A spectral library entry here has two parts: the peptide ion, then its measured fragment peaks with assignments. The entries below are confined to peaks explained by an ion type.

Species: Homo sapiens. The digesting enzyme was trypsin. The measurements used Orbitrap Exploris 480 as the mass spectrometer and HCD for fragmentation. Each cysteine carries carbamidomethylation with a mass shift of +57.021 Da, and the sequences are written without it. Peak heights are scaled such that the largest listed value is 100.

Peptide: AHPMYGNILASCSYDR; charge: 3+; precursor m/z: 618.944
- 858.334 100 y(7)
- 771.322 80 b(7)
- 787.299 69 y(6)
- 884.402 57 b(8)
- 175.117 22 y(1)
- 971.417 22 y(8)
- 540.235 21 y(4)
- 700.260 17 y(5)
- 110.070 17 imm(H)
- 209.101 16 b(2)
- 840.314 11 y(7)-H2O
- 136.074 10 imm(Y)
- 657.273 9 b(6)
- 997.466 8 b(9)
- 386.163 8 b(7)^2
- 133.042 7 imm(C(cam))
- 453.205 6 y(3)
- 199.178 6 internal IL-CO
- 227.173 6 internal IL
- 181.107 5 a(2)
Match confidence: almost certain, 99%

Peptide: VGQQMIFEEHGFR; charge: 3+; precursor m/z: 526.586
- 921.414 100 y(7)
- 120.080 77 imm(F)
- 638.790 51 y(10)-NH3^2
- 774.349 43 y(6)
- 461.212 42 y(7)^2
- 517.752 41 y(8)^2
- 1034.505 38 y(8)
- 583.268 33 y(9)^2
- 516.261 31 y(4)
- 175.118 30 y(1)
- 645.309 27 y(5)
- 1165.550 25 y(9)
- 129.102 23 a(2)
- 638.296 22 y(10)-H2O^2
- 314.147 22 y(5)-H2O^2
- 739.840 20 y(12)^2
- 379.205 19 y(3)
- 731.334 18 y(12)-NH3^2
- 157.097 18 b(2)
- 285.154 16 b(3)
- 110.071 13 imm(H)
- 647.304 11 y(10)^2
Match confidence: almost certain, 99%